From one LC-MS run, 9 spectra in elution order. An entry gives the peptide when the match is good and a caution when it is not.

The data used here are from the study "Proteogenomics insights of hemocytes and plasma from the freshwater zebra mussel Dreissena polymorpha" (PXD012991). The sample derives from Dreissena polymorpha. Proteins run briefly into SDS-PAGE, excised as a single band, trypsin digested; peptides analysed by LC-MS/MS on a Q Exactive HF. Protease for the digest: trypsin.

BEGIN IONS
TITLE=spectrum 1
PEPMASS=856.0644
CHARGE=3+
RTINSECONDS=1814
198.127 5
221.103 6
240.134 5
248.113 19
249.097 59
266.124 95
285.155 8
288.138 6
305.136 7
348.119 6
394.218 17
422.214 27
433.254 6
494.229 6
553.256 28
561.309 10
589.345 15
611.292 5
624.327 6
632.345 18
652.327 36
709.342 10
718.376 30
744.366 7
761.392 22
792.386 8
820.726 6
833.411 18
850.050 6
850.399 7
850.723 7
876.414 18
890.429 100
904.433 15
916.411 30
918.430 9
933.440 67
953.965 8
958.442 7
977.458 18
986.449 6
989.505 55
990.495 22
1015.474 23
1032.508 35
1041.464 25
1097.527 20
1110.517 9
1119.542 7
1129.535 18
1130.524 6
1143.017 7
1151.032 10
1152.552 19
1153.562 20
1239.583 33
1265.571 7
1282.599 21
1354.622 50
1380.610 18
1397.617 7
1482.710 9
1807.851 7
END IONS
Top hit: HQGVMVGM[Oxidation]GQKDSYVGDEAQSK[Carbamyl]R, strong, 85%; other, very weak, 15%
Molecular formula: C104H168N34O38S2
Calculated mass: 2565.1700 Da
Explained intensity: 56%
Bonds covered: 15 of 22
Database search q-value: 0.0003
Peak labels: [(248.113, "b2-H2O"), (249.097, "b2-NH3"), (266.124, "b2"), (285.155, "internal-QGV"), (288.138, "internal-GVM"), (305.136, "b3-H2O"), (394.218, "a4"), (422.214, "b4"), (433.254, "y3"), (553.256, "b5"), (561.309, "y4"), (624.327, "a6"), (632.345, "y5"), (652.327, "b6"), (709.342, "b7"), (744.366, "y6-NH3"), (761.392, "y6"), (792.386, "b8-CH4SO"), (850.050, "parent-H2O³⁺"), (850.399, "parent-NH3³⁺"), (876.414, "y7"), (916.411, "y8-NH3"), (933.440, "y8"), (977.458, "b10-CH4SO"), (1015.474, "y9-NH3"), (1032.508, "y9"), (1041.464, "b10"), (1151.032, "y21²⁺"), (1265.571, "y11-NH3"), (1282.599, "y11"), (1380.610, "y12-NH3"), (1397.617, "y12")]

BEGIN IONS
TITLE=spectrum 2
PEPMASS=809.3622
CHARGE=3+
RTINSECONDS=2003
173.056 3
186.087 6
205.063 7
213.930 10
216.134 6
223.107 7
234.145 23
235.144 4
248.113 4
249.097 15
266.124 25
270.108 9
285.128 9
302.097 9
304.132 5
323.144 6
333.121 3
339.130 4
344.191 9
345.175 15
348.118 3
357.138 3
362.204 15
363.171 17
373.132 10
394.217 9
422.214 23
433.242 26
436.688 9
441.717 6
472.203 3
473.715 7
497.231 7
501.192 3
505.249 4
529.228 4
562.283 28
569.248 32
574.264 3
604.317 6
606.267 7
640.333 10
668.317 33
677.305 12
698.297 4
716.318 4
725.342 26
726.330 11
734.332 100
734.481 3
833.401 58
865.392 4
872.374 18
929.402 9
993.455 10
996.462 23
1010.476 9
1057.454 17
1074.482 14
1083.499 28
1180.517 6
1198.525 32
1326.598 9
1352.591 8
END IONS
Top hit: HQGVM[Oxidation]VGMGLKDC[Carbamidomethyl]YVGDEAQSK as its M+1 isotope, strong, 90%
Molecular formula: C100H161N29O35S3
Calculated mass: 2424.0872 Da
Explained intensity: 66%
Bonds covered: 14 of 21
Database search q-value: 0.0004
Peak labels: [(173.056, "internal-GD"), (186.087, "internal-QG"), (216.134, "y2-H2O"), (234.145, "y2"), (248.113, "b2-H2O"), (249.097, "b2-NH3"), (266.124, "b2"), (285.128, "b5²⁺"), (302.097, "internal-GDE"), (304.132, "internal-GVM[Oxidation]"), (323.144, "b3"), (344.191, "y3-H2O"), (345.175, "y3-NH3"), (362.204, "y3"), (363.171, "b7²⁺"), (373.132, "internal-GDEA"), (394.217, "a4"), (422.214, "b4"), (433.242, "y4"), (505.249, "b5-CH4SO"), (562.283, "y5"), (569.248, "b5"), (604.317, "b6-CH4SO"), (668.317, "b6"), (677.305, "y6"), (716.318, "y7-H2O"), (725.342, "b7"), (734.332, "y7"), (833.401, "y8"), (996.462, "y9")]

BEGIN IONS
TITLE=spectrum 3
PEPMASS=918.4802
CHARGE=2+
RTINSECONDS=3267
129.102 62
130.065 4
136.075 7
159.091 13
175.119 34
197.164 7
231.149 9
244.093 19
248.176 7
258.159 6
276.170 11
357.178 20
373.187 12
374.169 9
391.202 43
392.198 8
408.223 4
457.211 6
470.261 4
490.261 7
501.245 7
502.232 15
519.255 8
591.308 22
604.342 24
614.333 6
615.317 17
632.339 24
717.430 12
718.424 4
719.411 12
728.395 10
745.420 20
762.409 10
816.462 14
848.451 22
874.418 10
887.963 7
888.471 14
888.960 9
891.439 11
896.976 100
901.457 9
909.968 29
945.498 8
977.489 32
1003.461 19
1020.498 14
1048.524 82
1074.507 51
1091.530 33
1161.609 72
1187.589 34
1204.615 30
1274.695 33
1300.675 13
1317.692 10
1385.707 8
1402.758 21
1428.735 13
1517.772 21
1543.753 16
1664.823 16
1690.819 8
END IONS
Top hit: KFDQLLAEEK[Carbamyl]TVSER, strong, 85%; other, very weak, 15%
Molecular formula: C79H130N22O28
Calculated mass: 1834.9425 Da
Explained intensity: 49%
Bonds covered: 10 of 14
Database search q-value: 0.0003
Peak labels: [(175.119, "y1"), (244.093, "internal-DQ"), (248.176, "a2"), (258.159, "b2-H2O"), (276.170, "b2"), (357.178, "internal-DQL"), (373.187, "b3-H2O"), (374.169, "b3-NH3"), (470.261, "internal-DQLL"), (490.261, "y4"), (501.245, "b4-H2O"), (502.232, "b4-NH3"), (519.255, "b4"), (591.308, "y5"), (604.342, "a5"), (614.333, "b5-H2O"), (615.317, "b5-NH3"), (632.339, "b5"), (717.430, "a6"), (728.395, "b6-NH3"), (745.420, "b6"), (762.409, "y6"), (816.462, "b7"), (874.418, "y7-NH3"), (909.968, "parent-NH3²⁺"), (945.498, "b8"), (1003.461, "y8-NH3"), (1020.498, "y8"), (1074.507, "y9-NH3"), (1091.530, "y9"), (1187.589, "y10-NH3"), (1204.615, "y10"), (1300.675, "y11-NH3"), (1317.692, "y11"), (1428.735, "b12-NH3"), (1543.753, "y13-NH3"), (1690.819, "y14-NH3")]

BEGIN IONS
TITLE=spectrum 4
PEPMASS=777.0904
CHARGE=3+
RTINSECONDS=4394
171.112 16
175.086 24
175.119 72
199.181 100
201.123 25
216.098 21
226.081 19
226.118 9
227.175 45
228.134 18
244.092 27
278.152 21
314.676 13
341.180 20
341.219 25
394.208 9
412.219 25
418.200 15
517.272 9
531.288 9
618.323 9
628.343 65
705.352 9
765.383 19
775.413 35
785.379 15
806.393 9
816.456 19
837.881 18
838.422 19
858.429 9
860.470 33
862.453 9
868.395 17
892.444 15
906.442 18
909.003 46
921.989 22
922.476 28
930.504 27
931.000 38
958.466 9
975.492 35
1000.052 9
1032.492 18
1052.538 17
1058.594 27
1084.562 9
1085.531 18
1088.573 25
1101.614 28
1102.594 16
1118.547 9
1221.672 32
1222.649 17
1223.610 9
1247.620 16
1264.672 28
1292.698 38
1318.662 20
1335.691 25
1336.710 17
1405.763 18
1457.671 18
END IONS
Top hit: unassigned

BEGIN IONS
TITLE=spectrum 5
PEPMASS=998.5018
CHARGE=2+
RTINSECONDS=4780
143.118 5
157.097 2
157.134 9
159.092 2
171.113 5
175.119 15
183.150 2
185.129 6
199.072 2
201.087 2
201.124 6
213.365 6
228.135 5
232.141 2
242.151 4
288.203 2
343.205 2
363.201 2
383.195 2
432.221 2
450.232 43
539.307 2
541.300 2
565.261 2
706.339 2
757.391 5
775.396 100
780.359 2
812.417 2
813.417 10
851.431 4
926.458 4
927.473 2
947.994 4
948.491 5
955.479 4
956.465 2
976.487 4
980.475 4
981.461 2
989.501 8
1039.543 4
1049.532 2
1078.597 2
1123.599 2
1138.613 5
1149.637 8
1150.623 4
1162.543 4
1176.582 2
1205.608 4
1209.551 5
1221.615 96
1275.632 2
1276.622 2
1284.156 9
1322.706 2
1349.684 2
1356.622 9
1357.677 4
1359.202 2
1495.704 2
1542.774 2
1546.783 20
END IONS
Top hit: unknown

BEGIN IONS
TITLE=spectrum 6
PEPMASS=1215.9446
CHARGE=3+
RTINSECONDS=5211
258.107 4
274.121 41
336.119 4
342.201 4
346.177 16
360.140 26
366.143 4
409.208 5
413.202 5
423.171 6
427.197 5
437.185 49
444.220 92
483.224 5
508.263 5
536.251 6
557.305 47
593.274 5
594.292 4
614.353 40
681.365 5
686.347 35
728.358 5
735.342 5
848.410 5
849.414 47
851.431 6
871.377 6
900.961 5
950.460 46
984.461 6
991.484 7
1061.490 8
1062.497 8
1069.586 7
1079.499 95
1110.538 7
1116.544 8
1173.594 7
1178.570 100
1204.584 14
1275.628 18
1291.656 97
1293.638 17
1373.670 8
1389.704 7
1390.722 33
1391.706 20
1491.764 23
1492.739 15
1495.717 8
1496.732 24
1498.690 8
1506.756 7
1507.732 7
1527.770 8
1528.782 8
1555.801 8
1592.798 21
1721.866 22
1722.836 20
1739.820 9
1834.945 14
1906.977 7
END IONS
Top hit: LC[Carbamidomethyl]YVGYDIEQEQKLALETTVLVETYELPDGR as its M+1 isotope, very strong, 98%
Molecular formula: C162H254N38O55S
Calculated mass: 3643.7967 Da
Explained intensity: 68%
Bonds covered: 18 of 30
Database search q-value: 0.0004
Peak labels: [(258.107, "internal-EQ"), (274.121, "b2"), (336.119, "internal-GYD"), (342.201, "internal-LVE"), (423.171, "internal-C[Carbamidomethyl]YV"), (427.197, "y4-NH3"), (437.185, "b3"), (444.220, "y4"), (483.224, "internal-YVGY"), (508.263, "a4"), (536.251, "b4"), (557.305, "y5"), (593.274, "b5"), (686.347, "y6"), (849.414, "y7"), (950.460, "y8"), (984.461, "b8"), (1061.490, "y9-H2O"), (1062.497, "y9-H2O M+1"), (1079.499, "y9"), (1178.570, "y10"), (1291.656, "y11"), (1389.704, "b24-H2O²⁺"), (1390.722, "y12"), (1491.764, "y13"), (1721.866, "y15"), (1739.820, "b14"), (1834.945, "y16")]

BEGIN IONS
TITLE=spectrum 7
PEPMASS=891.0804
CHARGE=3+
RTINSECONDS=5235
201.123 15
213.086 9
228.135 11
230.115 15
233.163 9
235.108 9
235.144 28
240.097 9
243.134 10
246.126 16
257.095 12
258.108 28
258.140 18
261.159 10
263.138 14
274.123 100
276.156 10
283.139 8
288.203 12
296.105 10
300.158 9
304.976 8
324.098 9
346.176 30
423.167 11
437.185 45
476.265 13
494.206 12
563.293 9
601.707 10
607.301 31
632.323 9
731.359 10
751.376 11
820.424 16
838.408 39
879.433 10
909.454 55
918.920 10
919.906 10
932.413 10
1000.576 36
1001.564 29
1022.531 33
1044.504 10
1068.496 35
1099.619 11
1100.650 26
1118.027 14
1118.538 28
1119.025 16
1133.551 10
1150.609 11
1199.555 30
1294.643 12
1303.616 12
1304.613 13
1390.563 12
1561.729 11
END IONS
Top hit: LC[Carbamidomethyl]YVALDFEQEMQIASTSSSLEK + a sodium ion in place of a proton (+21.982 Da) (site open), strong, 90%
Peak labels: [(201.123, "internal-SL"), (230.115, "internal-QE-CO"), (235.144, "internal-YV-CO"), (240.097, "internal-QE-H2O"), (243.134, "internal-LE"), (246.126, "a2"), (258.108, "internal-QE"), (263.138, "internal-YV"), (274.123, "b2"), (276.156, "y2"), (423.167, "internal-C[Carbamidomethyl]YV"), (437.185, "b3"), (476.265, "y4"), (494.206, "internal-C[Carbamidomethyl]YVA"), (563.293, "y5"), (607.301, "b5"), (632.323, "y6-H2O"), (751.376, "y7"), (838.408, "y8"), (909.454, "y9"), (918.920, "y16²⁺"), (1022.531, "y10"), (1068.496, "y19²⁺"), (1118.027, "y20²⁺"), (1118.538, "y20²⁺ M+1"), (1133.551, "y11-NH3"), (1150.609, "y11"), (1199.555, "y21²⁺")]

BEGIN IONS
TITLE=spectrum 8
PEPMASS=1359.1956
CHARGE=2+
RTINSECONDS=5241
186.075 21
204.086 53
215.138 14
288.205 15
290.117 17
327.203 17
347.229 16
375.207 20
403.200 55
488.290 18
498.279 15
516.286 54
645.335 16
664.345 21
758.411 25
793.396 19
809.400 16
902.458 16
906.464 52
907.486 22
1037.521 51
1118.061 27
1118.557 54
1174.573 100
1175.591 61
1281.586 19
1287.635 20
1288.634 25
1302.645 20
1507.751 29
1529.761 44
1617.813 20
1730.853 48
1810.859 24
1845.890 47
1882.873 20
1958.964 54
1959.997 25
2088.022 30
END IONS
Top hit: ITGMLLEIDNSELLHMLESTESLK as its M+1 isotope, very strong, 99%
Molecular formula: C117H198N28O41S2
Calculated mass: 2715.3711 Da
Explained intensity: 57%
Bonds covered: 14 of 23
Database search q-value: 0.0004
Peak labels: [(215.138, "b2"), (290.117, "internal-TGM"), (347.229, "y3"), (375.207, "a4"), (403.200, "b4"), (488.290, "a5"), (498.279, "b5-H2O"), (516.286, "b5"), (664.345, "y6"), (758.411, "b7"), (793.396, "y7"), (906.464, "y8"), (1037.521, "y9"), (1174.573, "y10"), (1529.761, "y13"), (1730.853, "y15"), (1845.890, "y16"), (1958.964, "y17"), (2088.022, "y18")]

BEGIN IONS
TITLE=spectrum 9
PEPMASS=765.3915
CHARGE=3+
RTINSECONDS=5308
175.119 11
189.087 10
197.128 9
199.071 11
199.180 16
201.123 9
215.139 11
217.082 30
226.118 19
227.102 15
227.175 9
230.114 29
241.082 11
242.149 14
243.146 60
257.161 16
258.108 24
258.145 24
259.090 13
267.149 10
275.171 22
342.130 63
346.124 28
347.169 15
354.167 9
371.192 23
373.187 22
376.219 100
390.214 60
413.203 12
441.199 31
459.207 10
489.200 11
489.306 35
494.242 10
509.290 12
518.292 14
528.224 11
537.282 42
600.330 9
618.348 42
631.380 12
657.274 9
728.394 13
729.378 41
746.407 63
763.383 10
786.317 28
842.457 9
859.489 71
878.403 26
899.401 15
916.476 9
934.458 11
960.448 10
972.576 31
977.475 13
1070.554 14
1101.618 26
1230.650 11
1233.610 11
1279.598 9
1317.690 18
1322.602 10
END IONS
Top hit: AK[Carbamyl]FFPEDVSEELIQEITQK, weak, 55%; [Carbamyl]-AKFFPEDVSEELIQEITQK, very weak, 30%
Localization is not certain.
Peak labels for the first candidate: [(189.087, "internal-SE-CO"), (197.128, "internal-IT-H2O"), (199.071, "internal-SE-H2O"), (199.180, "internal-LI-CO"), (215.139, "internal-IT"), (217.082, "internal-SE"), (226.118, "b2-NH3"), (227.102, "internal-PE"), (227.175, "internal-LI"), (230.114, "internal-TQ"), (242.149, "internal-IQ"), (243.146, "b2"), (257.161, "y2-H2O"), (258.108, "internal-QE"), (258.145, "y2-NH3"), (275.171, "y2"), (342.130, "internal-PED"), (346.124, "internal-SEE"), (371.192, "internal-IQE"), (373.187, "b3-NH3"), (376.219, "y3"), (390.214, "b3"), (441.199, "internal-PEDV"), (459.207, "internal-SEEL"), (489.200, "internal-FPED"), (489.306, "y4"), (509.290, "a4"), (537.282, "b4"), (600.330, "y5-H2O"), (618.348, "y5"), (657.274, "internal-PEDVSE"), (728.394, "y6-H2O"), (729.378, "y6-NH3"), (746.407, "y6"), (763.383, "b6"), (842.457, "y7-NH3"), (859.489, "y7"), (878.403, "b7"), (960.448, "b8-NH3"), (972.576, "y8"), (977.475, "b8"), (1101.618, "y9"), (1230.650, "y10"), (1317.690, "y11"), (1322.602, "b11")]